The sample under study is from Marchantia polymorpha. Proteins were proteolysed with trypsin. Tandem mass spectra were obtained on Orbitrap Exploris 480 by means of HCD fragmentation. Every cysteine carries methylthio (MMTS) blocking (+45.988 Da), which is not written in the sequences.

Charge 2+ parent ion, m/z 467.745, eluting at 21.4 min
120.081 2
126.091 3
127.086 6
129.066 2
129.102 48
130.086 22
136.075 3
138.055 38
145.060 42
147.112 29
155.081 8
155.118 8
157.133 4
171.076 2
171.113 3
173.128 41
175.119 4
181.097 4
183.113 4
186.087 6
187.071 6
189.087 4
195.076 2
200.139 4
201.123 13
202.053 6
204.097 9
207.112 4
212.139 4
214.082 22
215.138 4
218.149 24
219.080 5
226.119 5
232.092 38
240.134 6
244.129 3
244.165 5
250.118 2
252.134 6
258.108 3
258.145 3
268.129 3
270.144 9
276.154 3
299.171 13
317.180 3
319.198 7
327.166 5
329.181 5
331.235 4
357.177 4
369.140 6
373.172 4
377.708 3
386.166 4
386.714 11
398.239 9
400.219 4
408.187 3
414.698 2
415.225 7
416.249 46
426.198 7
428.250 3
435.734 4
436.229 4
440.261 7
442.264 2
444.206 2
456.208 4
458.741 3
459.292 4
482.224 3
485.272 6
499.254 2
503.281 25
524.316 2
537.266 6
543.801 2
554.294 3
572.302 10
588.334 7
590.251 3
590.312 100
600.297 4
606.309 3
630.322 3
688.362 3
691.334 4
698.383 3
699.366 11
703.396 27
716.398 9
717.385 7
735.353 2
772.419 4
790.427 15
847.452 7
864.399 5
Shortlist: {"SGSLSSPTAK": "very strong, 99%"}
Molecular formula: C38H67N11O16 | Theoretical neutral mass: 933.4767 Da | Matched intensity: 61% | Backbone bonds with an ion: 9 of 9 | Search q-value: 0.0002 | Measured neutral mass: 933.475 Da
Labelled peaks:
129.102,y1-H2O
130.086,y1-NH3
145.060,b2
147.112,y1
200.139,y2-H2O
201.123,y2-NH3
204.097,a3
214.082,b3-H2O
218.149,y2
232.092,b3
240.134,int(GSL-H2O)
252.134,int(PTA-H2O)
258.145,int(GSL)
270.144,int(PTA)
319.198,y3
327.166,b4-H2O
357.177,int(SPTA)
373.172,int(SSPT)
386.714,y8-H2O^2
398.239,y4-H2O
415.225,y9-H2O^2
416.249,y4
458.741,p-H2O^2
485.272,y5-H2O
503.281,y5
572.302,y6-H2O
590.312,y6
703.396,y7
772.419,y8-H2O
790.427,y8
847.452,y9